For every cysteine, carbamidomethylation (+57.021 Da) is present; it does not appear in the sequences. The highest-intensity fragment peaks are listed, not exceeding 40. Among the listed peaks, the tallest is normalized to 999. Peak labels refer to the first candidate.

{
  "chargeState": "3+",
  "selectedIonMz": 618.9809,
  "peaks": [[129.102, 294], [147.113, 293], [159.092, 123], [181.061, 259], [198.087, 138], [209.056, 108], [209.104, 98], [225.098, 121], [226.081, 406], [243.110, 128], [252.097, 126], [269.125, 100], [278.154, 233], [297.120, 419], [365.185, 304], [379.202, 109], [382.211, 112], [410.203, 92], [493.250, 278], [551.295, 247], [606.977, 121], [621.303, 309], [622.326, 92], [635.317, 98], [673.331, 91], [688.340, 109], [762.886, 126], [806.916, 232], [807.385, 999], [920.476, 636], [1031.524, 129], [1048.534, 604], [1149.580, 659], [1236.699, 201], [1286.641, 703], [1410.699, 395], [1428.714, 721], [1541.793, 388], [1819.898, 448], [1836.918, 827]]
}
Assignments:
147.113  y1
278.154  y2
379.202  y3
493.250  y4
621.303  y5
807.385  y6
920.476  y7
1149.580  y9
1286.641  y10
1428.714  y12
1541.793  y13
806.916  y14^2+
243.110  b2
129.102  y1-18
635.317  y10-17^2+
1410.699  y12-18
762.886  y13-17^2+
225.098  b2-18
226.081  b2-17
297.120  b3-17
410.203  b4-17
551.295  b6-18
1031.524  b10-17
673.331  b12-17^2+
209.104  int AH
159.092  immonium W
Suggested sequence: QNALAAHTQLWQNTMK, confident
Monoisotopic mass: 1853.9207 Da | Share of listed intensity explained: 70% | Bonds covered: 12 of 15 | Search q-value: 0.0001 | Observed mass: 1853.921 Da | Order not shown by the fragments: Q1-N2, T8-Q9

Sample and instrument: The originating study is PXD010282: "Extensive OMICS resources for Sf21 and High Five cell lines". Species listed for the study: Spodoptera frugiperda and Trichoplusia ni. The sample: strain: High Five; material: cells; extract: tryptic peptides, high pH reversed-phase prefractionated; method: MaxQuant Andromeda peak list, HCD FTMS. Proteins were cut into peptides with trypsin. Peaks come from MaxQuant's processed lists, in which most multiply charged fragments are given as 1+.